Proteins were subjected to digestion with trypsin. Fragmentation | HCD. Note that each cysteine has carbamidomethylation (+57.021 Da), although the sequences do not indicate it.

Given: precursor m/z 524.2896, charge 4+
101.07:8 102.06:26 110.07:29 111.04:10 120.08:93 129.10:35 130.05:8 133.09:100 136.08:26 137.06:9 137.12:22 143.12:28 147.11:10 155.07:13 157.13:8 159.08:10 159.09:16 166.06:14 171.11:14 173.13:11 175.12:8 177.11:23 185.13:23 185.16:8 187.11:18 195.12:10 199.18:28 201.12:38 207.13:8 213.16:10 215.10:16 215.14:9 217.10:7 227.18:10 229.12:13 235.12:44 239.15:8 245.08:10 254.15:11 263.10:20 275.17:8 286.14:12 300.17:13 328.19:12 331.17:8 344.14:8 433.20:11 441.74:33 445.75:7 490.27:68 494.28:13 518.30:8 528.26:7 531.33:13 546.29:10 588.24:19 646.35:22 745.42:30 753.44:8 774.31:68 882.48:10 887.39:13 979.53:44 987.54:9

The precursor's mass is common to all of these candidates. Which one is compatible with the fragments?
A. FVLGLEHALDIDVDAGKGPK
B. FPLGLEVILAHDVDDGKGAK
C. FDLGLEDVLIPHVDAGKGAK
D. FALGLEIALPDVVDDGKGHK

Candidate C. Count of matched b and y ions: 1 for A, 2 for B, 12 for C and 1 for D.

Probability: 99%
Peak labels: 102.06: imm E | 110.07: imm H | 120.08: imm F | 129.10: y1-H2O | 147.11: y1 | 201.12: y2-NH3 | 263.10: b2 | 275.17: y3 | 286.14: internal DLG | 328.19: internal DVL | 344.14: internal EDV | 433.20: b4 | 441.74: y9²⁺ | 490.27: y10²⁺ | 518.30: a5 | 531.33: y6 | 546.29: b5 | 646.35: y7 | 745.42: y8 | 882.48: y9 | 979.53: y10